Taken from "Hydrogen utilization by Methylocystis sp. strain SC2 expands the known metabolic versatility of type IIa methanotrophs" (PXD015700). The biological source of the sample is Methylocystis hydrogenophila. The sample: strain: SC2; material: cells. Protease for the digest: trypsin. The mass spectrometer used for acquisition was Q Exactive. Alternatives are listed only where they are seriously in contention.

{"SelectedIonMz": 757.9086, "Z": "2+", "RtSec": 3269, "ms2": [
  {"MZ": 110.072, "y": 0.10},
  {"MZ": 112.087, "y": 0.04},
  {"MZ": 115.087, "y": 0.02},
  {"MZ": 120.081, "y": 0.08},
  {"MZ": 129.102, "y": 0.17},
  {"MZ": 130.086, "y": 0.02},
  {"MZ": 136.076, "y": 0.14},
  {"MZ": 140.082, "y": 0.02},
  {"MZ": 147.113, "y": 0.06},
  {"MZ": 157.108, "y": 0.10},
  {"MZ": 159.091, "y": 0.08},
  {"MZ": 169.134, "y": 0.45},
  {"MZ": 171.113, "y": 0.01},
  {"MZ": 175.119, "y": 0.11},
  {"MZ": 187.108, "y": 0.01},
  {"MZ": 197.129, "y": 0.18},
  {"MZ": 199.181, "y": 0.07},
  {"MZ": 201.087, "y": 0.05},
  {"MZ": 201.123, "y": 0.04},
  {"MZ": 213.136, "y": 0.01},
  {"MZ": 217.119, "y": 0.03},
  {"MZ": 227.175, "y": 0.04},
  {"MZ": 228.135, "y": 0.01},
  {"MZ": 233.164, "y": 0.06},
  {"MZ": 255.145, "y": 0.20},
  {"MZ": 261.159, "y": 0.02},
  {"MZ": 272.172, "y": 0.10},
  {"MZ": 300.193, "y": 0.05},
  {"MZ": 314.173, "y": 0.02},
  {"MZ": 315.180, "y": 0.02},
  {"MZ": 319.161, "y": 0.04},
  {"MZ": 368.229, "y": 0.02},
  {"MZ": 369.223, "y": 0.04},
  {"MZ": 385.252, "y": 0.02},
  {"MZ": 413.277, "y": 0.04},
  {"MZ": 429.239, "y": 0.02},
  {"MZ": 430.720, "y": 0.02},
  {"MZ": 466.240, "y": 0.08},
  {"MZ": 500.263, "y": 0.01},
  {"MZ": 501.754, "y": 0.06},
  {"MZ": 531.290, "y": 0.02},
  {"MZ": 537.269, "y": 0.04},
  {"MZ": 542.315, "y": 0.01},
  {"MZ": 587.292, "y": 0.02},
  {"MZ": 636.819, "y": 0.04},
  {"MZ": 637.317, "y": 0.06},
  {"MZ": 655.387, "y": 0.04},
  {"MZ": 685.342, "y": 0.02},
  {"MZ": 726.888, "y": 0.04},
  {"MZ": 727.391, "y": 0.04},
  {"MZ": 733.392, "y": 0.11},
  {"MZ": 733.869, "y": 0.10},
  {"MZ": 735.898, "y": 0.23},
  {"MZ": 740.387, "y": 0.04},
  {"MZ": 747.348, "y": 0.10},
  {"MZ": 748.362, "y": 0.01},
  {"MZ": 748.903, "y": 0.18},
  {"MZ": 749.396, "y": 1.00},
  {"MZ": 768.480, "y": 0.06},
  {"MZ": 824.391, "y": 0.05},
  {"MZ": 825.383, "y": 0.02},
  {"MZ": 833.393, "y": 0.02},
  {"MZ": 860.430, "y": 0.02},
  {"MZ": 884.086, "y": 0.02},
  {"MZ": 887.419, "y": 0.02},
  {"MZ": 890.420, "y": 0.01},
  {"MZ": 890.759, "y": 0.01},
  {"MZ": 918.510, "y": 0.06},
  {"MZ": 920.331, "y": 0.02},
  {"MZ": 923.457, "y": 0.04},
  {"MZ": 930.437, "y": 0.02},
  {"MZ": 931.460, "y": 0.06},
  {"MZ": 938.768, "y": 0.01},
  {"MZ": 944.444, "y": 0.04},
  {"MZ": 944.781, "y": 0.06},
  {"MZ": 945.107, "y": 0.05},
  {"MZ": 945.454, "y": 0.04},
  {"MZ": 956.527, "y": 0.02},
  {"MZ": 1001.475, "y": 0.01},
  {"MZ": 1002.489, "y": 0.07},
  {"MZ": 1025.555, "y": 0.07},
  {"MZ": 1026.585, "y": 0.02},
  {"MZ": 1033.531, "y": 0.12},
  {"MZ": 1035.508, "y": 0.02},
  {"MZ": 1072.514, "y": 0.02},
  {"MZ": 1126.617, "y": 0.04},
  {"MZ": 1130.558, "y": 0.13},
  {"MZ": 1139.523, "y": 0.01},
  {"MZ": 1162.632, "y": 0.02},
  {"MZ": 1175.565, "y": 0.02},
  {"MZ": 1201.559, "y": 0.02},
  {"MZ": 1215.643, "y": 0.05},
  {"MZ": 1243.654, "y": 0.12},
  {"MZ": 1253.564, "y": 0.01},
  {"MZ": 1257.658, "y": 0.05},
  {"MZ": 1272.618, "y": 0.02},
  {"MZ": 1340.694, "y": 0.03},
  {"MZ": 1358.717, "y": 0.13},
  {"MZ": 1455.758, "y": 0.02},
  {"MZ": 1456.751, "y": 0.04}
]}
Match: RTMTGAEIAAQLPR - 99%
Molecular formula: C63H111N21O20S; Theoretical neutral mass: 1513.8035 Da; Share of listed intensity explained: 46%; Cleavages seen: 11 of 13; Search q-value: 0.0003; Stretches of unproven order: G5-E7
Annotated peaks: 175.12 (y(1)), 272.17 (y(2)), 385.25 (y(3)), 655.39 (y(6)), 768.48 (y(7)), 1025.56 (y(10)), 1126.62 (y(11)), 1257.66 (y(12)), 1358.72 (y(13)), 747.35 (b(7)), 860.43 (b(8)), 430.72 (b(8)++), 931.46 (b(9)), 466.24 (b(9)++), 1002.49 (b(10)), 501.75 (b(10)++), 1130.56 (b(11)), 1243.65 (b(12)), 1340.69 (b(13)), 157.11 (y(1)-H2O), 255.15 (y(2)-NH3), 368.23 (y(3)-NH3), 1215.64 (a(12)), 748.90 (prec-H2O++), 749.40 (prec-NH3++), 201.09 (internal-AE), 314.17 (internal-AEI), 112.09 (immonium R-NH3)